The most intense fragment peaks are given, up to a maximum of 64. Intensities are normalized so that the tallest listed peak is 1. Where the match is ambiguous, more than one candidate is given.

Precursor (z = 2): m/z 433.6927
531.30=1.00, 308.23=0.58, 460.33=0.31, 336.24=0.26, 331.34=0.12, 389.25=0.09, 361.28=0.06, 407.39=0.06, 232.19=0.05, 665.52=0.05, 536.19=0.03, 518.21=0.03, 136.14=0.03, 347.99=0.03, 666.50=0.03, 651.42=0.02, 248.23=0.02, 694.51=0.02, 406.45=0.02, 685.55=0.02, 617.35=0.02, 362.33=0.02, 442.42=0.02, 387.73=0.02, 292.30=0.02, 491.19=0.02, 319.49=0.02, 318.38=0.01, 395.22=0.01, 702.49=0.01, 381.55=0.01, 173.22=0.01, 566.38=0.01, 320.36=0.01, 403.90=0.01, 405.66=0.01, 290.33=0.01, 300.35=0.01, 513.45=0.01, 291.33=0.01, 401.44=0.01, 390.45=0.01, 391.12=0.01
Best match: (cam)-DYAEVGR
Conf.: possible, 55%
Lower-ranked matches: D(cam)YAEVGR, unlikely, 30%
Same sequence; the site is what is uncertain.
From protein: Haptoglobin (HP, P00738)
Neutral mass: 865.371 Da
Matched peaks (top candidate): {"136.14": "imm Y", "232.19": "y2", "308.23": "a2", "331.34": "y3", "336.24": "b2", "347.99": "y6²⁺", "389.25": "b3-H2O", "390.45": "b3-H2O isotope", "407.39": "b3", "460.33": "y4", "518.21": "b4-H2O", "531.30": "y5", "536.19": "b4", "694.51": "y6"}

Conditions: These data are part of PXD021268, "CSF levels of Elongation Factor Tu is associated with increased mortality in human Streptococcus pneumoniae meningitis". Biological source: Homo sapiens. Conditions of this sample: material: cerebrospinal fluid; clinical group: pneumococcal meningitis; time: hospital admission, before antibiotics. Digestion of the proteins employed trypsin. Data were collected with CID fragmentation on LTQ Orbitrap. Fragments were measured at unit resolution, so match them within 0.5 m/z.